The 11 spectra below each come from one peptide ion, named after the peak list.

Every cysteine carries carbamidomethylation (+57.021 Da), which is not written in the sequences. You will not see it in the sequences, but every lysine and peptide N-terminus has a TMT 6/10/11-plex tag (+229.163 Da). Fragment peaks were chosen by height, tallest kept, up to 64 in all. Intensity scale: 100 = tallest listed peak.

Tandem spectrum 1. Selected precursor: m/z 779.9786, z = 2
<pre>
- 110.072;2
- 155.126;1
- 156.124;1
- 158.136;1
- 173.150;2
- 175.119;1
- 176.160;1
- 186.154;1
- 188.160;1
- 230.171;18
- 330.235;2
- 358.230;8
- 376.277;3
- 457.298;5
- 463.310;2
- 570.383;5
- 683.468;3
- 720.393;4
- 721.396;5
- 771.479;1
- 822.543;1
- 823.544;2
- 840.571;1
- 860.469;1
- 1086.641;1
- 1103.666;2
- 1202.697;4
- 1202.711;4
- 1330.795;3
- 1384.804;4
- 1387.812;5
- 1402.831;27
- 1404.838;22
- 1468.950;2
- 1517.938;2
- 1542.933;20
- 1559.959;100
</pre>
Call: QVLIRPCSK (highly likely, 90%)
Bonds covered: 7 of 8
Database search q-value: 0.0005
Protein match: Small ribosomal subunit protein uS8 (RPS15A, P62244)
Location: 24-32
Marked peaks:
230.171  intact tag
330.235  a1
358.230  b1
376.277  y1
457.298  b2
463.310  y2
570.383  b3
683.468  b4
720.393  y4
822.543  b5-NH3

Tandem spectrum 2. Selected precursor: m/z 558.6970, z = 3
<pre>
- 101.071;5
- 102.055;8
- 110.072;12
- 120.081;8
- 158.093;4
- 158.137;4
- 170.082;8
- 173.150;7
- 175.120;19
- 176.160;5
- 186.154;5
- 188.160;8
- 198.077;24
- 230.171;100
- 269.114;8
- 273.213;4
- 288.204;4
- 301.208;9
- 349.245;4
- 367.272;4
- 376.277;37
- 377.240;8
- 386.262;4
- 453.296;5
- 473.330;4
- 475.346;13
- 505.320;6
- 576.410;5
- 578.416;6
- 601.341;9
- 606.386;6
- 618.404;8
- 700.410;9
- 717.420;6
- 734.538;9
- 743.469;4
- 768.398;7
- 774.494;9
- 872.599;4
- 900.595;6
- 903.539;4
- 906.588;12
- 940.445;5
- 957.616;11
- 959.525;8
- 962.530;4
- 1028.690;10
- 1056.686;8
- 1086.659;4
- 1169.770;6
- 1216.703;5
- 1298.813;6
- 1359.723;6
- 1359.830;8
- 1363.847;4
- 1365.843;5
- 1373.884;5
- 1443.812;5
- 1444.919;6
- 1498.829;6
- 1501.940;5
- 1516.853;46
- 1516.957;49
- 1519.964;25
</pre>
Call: ALKEGVLEK (almost certain, 99%)
Bonds covered: 7 of 8
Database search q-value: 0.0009
Protein match: Pleckstrin homology-like domain family A member 1 (PHLDA1, Q8WV24)
Location: 150-158
Marked peaks:
102.055  imm E
230.171  intact tag
273.213  a1
301.208  b1
376.277  y1
505.320  y2
618.404  y3
774.494  y5
872.599  a4
900.595  b4
903.539  y6
957.616  b5
1028.690  a6
1056.686  b6
1169.770  b7
1298.813  b8
1373.884  y8

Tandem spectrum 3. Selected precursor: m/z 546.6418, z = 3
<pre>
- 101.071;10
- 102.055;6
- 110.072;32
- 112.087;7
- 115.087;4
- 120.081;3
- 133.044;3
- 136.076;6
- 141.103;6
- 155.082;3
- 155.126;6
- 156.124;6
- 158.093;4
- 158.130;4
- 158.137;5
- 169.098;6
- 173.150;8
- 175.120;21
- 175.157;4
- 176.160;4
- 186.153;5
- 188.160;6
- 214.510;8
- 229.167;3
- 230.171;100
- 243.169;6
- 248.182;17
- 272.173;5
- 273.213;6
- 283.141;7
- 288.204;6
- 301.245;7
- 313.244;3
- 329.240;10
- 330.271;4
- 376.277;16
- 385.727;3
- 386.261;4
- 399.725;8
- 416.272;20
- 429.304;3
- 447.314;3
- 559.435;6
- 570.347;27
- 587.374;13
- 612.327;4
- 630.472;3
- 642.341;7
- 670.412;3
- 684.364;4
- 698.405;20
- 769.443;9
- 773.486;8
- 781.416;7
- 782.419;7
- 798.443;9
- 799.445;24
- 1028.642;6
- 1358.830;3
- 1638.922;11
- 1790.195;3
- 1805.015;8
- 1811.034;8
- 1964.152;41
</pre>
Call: VSPGQAAPAMARPR (almost certain, 99%)
Bonds covered: 8 of 13
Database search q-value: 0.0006
Protein match: Tonsoku-like protein (TONSL, Q96HA7)
Location: 718-731
Marked peaks:
101.071  imm Q
112.087  imm R-NH3
158.093  y1-NH3
175.120  y1
230.171  intact tag
272.173  y2
283.141  int. PGQ
301.245  a1
329.240  b1
399.725  y7²⁺
416.272  b2
570.347  b4
670.412  a5
684.364  y6-NH3
698.405  b5
769.443  b6
781.416  y7-NH3
782.419  y7-NH3 13C
798.443  y7

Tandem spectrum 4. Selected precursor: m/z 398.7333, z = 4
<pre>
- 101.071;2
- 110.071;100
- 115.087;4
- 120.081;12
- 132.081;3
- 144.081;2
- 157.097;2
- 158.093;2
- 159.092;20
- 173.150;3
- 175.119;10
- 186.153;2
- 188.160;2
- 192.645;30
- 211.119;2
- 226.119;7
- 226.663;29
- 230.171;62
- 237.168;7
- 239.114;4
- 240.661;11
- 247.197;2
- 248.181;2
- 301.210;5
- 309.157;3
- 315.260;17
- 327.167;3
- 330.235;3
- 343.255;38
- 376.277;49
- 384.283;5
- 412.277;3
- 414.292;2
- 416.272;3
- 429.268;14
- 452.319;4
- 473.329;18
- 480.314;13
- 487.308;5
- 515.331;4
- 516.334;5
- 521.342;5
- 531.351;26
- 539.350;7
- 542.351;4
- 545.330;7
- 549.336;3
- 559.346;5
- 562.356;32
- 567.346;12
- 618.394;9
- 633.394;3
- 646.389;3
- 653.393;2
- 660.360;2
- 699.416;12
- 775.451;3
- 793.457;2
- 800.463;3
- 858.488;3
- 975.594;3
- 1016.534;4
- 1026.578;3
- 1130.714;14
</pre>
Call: LHSPQTHWK (almost certain, 99%)
Bonds covered: 7 of 8
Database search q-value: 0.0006
Protein match: tRNA endonuclease ANKZF1 (ANKZF1, Q9H8Y5)
Location: 359-367
Marked peaks:
101.071  imm Q
110.071  imm H
159.092  imm W
211.119  int. TH-CO
226.119  int. PQ
230.171  intact tag
239.114  int. TH
240.661  b2²⁺
309.157  int. PQT-H2O
315.260  a1
327.167  int. PQT
343.255  b1
376.277  y1
452.319  a2
480.314  b2
539.350  a3
545.330  y2-NH3
549.336  b3-H2O
562.356  y2
567.346  b3
646.389  b4-H2O
699.416  y3
800.463  y4

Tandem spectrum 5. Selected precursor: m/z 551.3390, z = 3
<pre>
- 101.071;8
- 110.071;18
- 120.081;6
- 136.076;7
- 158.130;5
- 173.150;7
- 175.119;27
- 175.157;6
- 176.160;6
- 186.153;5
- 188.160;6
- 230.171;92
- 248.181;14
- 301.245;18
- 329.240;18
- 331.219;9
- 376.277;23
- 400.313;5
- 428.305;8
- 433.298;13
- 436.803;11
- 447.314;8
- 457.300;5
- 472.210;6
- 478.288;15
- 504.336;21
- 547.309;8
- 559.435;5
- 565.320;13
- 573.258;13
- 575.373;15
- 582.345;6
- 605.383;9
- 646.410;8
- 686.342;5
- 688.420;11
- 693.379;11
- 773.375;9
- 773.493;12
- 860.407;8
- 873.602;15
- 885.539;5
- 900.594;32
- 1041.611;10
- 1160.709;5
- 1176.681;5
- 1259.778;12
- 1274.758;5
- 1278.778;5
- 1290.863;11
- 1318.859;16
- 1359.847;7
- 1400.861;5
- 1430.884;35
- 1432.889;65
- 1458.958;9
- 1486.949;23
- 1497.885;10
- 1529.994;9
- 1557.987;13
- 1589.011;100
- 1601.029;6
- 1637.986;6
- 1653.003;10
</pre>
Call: VVKDM[+15.9949]ATGK (highly likely, 90%)
Bonds covered: 6 of 8
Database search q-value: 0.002
Marked peaks:
230.171  intact tag
301.245  a1
329.240  b1
376.277  y1
400.313  a2
428.305  b2
433.298  y2
605.383  y4
688.420  y5-CH4SO
900.594  b4
1160.709  y7-CH4SO
1259.778  y8-CH4SO

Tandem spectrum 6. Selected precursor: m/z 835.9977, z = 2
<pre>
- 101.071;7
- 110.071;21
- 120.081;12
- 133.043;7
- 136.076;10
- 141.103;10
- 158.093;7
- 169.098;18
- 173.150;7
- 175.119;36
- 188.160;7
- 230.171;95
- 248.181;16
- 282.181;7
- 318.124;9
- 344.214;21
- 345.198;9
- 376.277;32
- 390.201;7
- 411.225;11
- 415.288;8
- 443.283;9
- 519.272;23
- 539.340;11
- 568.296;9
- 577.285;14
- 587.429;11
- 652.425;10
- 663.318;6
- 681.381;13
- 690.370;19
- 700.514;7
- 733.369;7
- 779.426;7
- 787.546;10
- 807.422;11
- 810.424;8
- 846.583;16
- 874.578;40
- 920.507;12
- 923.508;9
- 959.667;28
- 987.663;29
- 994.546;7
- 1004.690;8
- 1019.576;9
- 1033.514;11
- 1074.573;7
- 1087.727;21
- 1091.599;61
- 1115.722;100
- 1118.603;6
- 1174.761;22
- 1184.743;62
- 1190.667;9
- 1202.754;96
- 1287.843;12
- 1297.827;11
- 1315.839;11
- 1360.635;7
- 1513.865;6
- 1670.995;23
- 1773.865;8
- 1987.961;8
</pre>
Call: NVSGGYLVLYK (highly likely, 90%)
Bonds covered: 7 of 10
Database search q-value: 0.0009
Protein match: Dual E2 ubiquitin-conjugating enzyme/E3 ubiquitin-protein ligase BIRC6 (BIRC6, Q9NR09)
Location: 819-829
Marked peaks:
136.076  imm Y
230.171  intact tag
344.214  b1
376.277  y1
415.288  a2
443.283  b2
539.340  y2
652.425  y3
779.426  a6
807.422  b6
920.507  b7
1019.576  b8
1670.995  prec

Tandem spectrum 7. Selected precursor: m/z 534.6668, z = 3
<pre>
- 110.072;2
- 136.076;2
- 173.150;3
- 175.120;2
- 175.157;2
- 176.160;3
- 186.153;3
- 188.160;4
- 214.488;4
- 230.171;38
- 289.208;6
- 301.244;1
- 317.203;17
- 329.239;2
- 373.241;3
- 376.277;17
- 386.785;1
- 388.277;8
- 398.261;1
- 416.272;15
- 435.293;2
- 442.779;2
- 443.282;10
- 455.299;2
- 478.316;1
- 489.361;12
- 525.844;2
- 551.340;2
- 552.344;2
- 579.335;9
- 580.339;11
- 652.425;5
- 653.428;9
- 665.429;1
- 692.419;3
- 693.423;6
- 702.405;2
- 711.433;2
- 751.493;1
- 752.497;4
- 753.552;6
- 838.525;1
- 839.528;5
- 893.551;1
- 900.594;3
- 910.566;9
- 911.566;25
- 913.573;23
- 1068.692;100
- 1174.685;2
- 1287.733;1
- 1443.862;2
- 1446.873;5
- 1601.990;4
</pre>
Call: VVKDYYK (highly likely, 90%)
Bonds covered: 4 of 6
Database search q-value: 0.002
Marked peaks:
136.076  imm Y
230.171  intact tag
301.244  a1
329.239  b1
376.277  y1
579.335  y5-NH3²⁺
702.405  y3
900.594  b4
1174.685  y5
1601.990  prec

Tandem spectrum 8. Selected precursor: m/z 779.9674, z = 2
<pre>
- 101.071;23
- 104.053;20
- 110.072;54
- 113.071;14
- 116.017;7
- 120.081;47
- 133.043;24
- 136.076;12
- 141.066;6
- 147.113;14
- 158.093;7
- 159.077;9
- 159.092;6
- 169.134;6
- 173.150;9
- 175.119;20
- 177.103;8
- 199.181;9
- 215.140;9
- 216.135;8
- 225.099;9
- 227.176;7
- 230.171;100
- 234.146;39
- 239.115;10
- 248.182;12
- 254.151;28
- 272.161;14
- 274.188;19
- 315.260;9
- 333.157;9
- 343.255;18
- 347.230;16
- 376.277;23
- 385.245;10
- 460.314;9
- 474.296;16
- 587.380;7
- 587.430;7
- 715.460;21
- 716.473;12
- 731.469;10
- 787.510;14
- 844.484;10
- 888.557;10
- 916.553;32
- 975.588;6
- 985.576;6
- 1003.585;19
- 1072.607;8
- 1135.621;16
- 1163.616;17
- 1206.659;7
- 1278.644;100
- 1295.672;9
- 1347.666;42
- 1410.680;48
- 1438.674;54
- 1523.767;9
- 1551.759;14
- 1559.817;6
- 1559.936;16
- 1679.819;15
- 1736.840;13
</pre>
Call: LMLQEPLEK (highly likely, 90%)
Bonds covered: 5 of 8
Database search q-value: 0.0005
Protein match: Cytochrome c oxidase assembly protein COX19 (COX19, Q49B96)
Location: 67-75
Marked peaks:
101.071  imm Q
104.053  imm M
230.171  intact tag
315.260  a1
343.255  b1
376.277  y1
474.296  b2
587.380  b3
715.460  y4
844.484  b5

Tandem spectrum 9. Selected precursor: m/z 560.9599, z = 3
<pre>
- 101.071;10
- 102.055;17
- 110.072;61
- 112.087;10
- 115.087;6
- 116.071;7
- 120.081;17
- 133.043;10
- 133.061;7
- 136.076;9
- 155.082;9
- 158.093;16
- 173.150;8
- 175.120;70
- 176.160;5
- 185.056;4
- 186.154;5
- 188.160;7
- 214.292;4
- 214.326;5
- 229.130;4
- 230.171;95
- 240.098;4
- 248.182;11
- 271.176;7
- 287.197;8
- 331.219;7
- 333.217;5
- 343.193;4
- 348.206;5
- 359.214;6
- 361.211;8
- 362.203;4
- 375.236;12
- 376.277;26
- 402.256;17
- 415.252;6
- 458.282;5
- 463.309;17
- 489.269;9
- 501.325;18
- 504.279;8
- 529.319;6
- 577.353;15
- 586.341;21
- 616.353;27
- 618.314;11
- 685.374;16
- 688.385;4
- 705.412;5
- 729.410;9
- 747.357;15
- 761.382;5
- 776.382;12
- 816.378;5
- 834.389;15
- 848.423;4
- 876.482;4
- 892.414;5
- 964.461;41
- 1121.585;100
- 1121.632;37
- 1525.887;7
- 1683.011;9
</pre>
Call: TAVDCAEQNSK (almost certain, 99%)
Bonds covered: 9 of 10
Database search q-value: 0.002
Protein match: Ankyrin repeat domain-containing protein 27 (ANKRD27, Q96NW4)
Location: 878-888
Marked peaks:
101.071  imm Q
102.055  imm E
133.043  imm C(cam)
230.171  intact tag
331.219  b1
376.277  y1
402.256  b2
463.309  y2
501.325  b3
577.353  y3
616.353  b4
688.385  y4-NH3
705.412  y4
776.382  b5

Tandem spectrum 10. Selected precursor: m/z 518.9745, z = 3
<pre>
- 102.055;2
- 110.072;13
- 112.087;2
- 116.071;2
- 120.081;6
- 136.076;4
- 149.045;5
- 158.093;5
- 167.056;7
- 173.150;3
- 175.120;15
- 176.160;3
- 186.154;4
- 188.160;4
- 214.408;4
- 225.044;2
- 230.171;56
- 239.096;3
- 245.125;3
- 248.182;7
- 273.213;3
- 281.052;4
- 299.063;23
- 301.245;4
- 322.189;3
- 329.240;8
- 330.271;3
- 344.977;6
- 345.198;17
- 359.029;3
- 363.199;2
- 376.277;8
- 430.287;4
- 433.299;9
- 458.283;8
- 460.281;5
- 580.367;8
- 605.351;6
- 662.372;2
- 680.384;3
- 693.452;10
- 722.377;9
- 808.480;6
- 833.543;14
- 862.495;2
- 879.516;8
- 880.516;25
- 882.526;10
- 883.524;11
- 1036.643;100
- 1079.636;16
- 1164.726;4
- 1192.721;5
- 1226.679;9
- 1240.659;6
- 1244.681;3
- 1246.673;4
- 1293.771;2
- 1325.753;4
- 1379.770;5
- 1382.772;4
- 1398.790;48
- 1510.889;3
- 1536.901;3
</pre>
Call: VMFDKITSR (almost certain, 99%)
Bonds covered: 7 of 8
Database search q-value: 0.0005
Protein match: Ribonucleoside-diphosphate reductase large subunit (RRM1, P23921)
Location: 13-21
Marked peaks:
112.087  imm R-NH3
120.081  imm F
158.093  y1-NH3
175.120  y1
230.171  intact tag
245.125  y2-NH3
301.245  a1
329.240  b1
363.199  y3
460.281  b2
722.377  b4
833.543  y5
1079.636  b5
1164.726  a6
1192.721  b6
1226.679  y8
1293.771  b7

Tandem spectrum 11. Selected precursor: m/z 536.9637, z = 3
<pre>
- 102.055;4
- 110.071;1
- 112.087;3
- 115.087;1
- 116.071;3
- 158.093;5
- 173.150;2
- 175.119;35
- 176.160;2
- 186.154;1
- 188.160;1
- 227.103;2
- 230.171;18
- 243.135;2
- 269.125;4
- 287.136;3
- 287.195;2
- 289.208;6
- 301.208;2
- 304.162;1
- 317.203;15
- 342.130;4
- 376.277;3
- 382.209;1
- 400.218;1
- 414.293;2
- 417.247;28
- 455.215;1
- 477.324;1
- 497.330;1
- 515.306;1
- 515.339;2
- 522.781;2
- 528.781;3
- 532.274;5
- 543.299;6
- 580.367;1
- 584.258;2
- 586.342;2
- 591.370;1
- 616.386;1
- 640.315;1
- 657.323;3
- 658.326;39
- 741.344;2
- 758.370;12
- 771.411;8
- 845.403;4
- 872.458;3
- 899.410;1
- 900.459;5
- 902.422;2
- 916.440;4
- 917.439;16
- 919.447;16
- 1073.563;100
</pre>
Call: AITTQNCNTK (highly likely, 90%)
Bonds covered: 7 of 9
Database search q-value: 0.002
Protein match: Mothers against decapentaplegic homolog 2 (SMAD2, Q15796)
Location: 64-73
Marked peaks:
230.171  intact tag
301.208  b1
376.277  y1
414.293  b2
477.324  y2
497.330  b3-H2O
515.339  b3
591.370  y3
616.386  b4

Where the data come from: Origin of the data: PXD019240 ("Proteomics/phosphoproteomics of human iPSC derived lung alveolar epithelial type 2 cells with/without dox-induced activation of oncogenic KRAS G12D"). Sample species: Homo sapiens. Protease used: trypsin. MS used: Q Exactive HF-X. Where isotope peaks gave a fragment's charge, it was converted to its singly charged m/z.